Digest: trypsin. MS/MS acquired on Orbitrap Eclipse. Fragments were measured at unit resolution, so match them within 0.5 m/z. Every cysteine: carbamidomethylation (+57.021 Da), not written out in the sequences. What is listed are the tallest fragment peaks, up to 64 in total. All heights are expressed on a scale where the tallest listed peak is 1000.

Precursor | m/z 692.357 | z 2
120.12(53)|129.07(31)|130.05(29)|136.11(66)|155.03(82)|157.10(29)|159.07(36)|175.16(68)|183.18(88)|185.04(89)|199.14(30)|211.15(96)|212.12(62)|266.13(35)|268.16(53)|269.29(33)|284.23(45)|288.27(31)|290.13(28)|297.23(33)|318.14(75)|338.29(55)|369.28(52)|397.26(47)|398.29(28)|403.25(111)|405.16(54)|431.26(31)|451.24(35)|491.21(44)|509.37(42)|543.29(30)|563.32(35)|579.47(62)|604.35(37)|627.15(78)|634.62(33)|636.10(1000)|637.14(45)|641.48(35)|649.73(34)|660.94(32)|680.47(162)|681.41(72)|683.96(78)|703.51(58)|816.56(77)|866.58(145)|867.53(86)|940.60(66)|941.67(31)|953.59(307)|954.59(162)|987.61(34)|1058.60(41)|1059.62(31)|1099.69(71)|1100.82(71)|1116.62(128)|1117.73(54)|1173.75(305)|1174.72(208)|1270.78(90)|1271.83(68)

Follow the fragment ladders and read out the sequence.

Precursor m/z 692.357 at 2+ works out to 1382.699 Da neutral mass.

With water plus a proton (19.018) as the starting point, the y ladder from the C-terminus reads:
y1 175.16: +156.14 = R
y2 338.29: +163.13 = Y
y3 451.24: +112.95 = L/I
y4 579.47: +128.23 = K/Q
y5 680.47: +101.00 = T
y6 866.58: +186.11 = W
y7 953.59: +87.01 = S
y8 1116.62: +163.03 = Y
y9 1173.75: +57.13 = G
y10 1270.78: +97.03 = P
Spacing between the final y ion and MH+: 112.93 = L/I

Reading the b ions from the N-terminus, with a proton (1.007) as the start:
b2 211.15: +210.14 = a mass that would fit L/I + P
b3 268.16: +57.01 = G
b4 431.26: +163.10 = Y

The peptide matched here is LPGYSWTQIYR; its mass is calculated as 1382.698 Da. The masses do not tell L from I or K from Q, so that choice is not read from the ladders.

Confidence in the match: confident
Peak labels: 136.11 -> imm(Y) | 175.16 -> y1 | 183.18 -> a2 | 211.15 -> b2 | 268.16 -> b3 | 338.29 -> y2 | 403.25 -> a4 | 431.26 -> b4 | 451.24 -> y3 | 579.47 -> y4 | 636.10 -> y10^2 | 680.47 -> y5 | 681.41 -> y5+i | 866.58 -> y6 | 867.53 -> y6+i | 953.59 -> y7 | 954.59 -> y7+i | 1099.69 -> y8-17 | 1116.62 -> y8 | 1117.73 -> y8+i | 1173.75 -> y9 | 1174.72 -> y9+i | 1270.78 -> y10 | 1271.83 -> y10+i